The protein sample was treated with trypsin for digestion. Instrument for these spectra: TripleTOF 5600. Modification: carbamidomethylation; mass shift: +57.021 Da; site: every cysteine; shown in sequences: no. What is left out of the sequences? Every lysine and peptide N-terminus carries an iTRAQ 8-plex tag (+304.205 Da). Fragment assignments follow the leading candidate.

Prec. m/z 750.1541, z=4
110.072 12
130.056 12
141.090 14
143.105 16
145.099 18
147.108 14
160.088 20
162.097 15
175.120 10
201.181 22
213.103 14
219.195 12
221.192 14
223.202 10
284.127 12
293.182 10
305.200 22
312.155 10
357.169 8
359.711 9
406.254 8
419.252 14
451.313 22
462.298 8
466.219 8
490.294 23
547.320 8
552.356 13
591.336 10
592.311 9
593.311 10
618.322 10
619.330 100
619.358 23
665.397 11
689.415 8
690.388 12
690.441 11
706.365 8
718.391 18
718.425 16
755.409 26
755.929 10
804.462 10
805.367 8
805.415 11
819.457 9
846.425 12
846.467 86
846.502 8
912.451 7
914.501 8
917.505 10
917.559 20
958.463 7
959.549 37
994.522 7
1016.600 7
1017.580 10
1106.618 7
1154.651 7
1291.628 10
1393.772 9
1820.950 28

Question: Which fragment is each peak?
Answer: 451.31 y1; 552.36 y2; 689.42 y3; 804.46 y4; 1016.60 y6; 755.41 y10²⁺; 1820.95 y13; 419.25 b2; 490.29 b3; 619.33 b4; 718.39 b5; 846.47 b6; 959.55 b7; 1106.62 b8; 462.30 a3; 591.34 a4; 312.16 internal PDV; 706.37 internal PQMHVI; 110.07 immonium H

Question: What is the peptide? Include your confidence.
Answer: GGAEVQIFAPDVPQMHVIDHTK [0.99]

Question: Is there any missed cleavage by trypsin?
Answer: Zero missed sites.

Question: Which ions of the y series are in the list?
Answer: y1, y2, y3, y4, y6, y10 and y13.